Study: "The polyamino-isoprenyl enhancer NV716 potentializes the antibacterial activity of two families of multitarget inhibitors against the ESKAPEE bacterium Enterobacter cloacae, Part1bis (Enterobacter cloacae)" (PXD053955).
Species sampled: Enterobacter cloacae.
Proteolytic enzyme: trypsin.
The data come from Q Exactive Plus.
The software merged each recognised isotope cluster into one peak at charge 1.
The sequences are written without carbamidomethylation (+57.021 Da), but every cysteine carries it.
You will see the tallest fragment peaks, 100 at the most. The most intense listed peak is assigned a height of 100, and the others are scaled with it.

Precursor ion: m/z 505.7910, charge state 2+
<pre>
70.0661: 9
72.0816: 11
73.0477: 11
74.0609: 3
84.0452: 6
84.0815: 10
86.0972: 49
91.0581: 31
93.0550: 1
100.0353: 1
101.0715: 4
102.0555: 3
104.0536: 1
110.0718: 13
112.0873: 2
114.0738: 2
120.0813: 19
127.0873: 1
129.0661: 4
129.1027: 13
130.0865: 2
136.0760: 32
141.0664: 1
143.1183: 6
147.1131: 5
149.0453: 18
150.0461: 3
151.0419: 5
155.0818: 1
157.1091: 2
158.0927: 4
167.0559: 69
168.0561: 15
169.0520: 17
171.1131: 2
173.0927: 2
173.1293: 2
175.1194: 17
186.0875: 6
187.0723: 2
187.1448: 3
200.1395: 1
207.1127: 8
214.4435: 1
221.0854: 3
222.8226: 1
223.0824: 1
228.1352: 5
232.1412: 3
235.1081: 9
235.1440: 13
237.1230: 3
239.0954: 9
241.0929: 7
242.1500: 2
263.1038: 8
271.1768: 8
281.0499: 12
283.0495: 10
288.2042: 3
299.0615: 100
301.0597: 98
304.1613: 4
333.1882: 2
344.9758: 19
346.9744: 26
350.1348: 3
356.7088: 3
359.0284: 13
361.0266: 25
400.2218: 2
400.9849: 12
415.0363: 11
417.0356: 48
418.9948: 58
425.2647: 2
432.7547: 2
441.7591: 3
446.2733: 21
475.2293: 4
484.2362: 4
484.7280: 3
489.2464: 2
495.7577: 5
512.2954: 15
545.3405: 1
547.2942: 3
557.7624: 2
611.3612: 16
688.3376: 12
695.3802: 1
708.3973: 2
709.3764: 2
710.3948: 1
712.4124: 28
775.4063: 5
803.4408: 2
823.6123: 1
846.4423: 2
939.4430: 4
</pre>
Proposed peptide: AGGLTVSHLR
Chance of being right: 0.99
Not ruled out: none
Intensity explained: 18%
Bonds covered: 8 of 9
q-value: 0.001
Observed mass: 1009.567 Da
Order taken from the database: A1-G2
Peak identities:
mz,ion
175.1194,y1
288.2042,y2
425.2647,y3
512.2954,y4
611.3612,y5
712.4124,y6
356.7088,y6++
441.7591,y8++
129.0661,b2
186.0875,b3
400.2218,b5
157.1091,y1-H2O
271.1768,y2-NH3
695.3802,y6-NH3
432.7547,y8-H2O++
101.0715,a2
158.0927,a3
72.0816,Imm-V
74.0609,Imm-T
86.0972,Imm-L/I
110.0718,Imm-H
112.0873,Imm-R-NH3